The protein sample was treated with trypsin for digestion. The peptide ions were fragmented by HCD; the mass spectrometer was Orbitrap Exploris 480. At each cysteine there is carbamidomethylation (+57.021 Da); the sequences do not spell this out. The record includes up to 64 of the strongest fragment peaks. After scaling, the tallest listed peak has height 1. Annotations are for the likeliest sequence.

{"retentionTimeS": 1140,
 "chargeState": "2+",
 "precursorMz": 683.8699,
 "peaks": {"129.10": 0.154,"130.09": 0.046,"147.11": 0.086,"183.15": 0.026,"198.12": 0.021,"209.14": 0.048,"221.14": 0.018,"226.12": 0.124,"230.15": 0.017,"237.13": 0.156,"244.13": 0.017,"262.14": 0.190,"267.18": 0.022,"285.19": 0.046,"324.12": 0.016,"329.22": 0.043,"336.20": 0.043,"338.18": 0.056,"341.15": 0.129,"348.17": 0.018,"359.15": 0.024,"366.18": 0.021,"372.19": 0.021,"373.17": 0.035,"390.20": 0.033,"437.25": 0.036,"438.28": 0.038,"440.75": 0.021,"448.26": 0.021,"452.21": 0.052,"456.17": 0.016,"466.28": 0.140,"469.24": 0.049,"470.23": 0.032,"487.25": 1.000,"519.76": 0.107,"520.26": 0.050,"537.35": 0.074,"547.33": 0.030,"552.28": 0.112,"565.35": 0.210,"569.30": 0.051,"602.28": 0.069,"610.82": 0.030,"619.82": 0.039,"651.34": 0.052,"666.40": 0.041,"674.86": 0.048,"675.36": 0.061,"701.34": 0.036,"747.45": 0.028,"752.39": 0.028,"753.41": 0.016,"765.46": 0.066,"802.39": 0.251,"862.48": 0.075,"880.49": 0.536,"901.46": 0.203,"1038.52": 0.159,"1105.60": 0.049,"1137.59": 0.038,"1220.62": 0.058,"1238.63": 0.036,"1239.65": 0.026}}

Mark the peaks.
487.25 y(4), 880.49 b(8), 802.39 y(7), 565.35 b(5), 901.46 y(8), 262.14 y(2), 1038.52 y(9), 237.13 VH internal, 129.10 y(1)-18, 466.28 b(4), 341.15 DPQ internal, 226.12 PQ internal, 519.76 y(9)^2, 147.11 y(1), 862.48 b(8)-18, 537.35 a(5), 602.28 y(5), 765.46 b(7), 675.36 parent-17^2, 1220.62 b(11), 338.18 TVH internal, 569.30 y(10)^2, 469.24 y(4)-18, 1105.60 b(10), 674.86 parent-18^2, 209.14 VH-28 internal, 130.09 y(1)-17, 336.20 VHV internal, 329.22 b(3), 619.82 y(11)^2, 438.28 a(4), 1137.59 y(10), 437.25 TVHV internal, 1238.63 y(11), 701.34 y(6), 373.17 y(3)-17, 390.20 y(3), 470.23 y(4)-17, 547.33 b(5)-18, 610.82 b(11)^2, 747.45 b(7)-18, 372.19 y(3)-18, 198.12 PQ-28 internal, 448.26 b(4)-18, 440.75 b(8)^2, 230.15 b(2), 244.13 y(2)-18, 456.17 DPQD internal

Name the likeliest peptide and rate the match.
KTVHVTVDPQDK
How sure: 99%

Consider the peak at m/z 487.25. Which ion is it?
You are looking at y(4) at m/z 487.25, which corresponds to the last 4 residues (PQDK), charge 1+.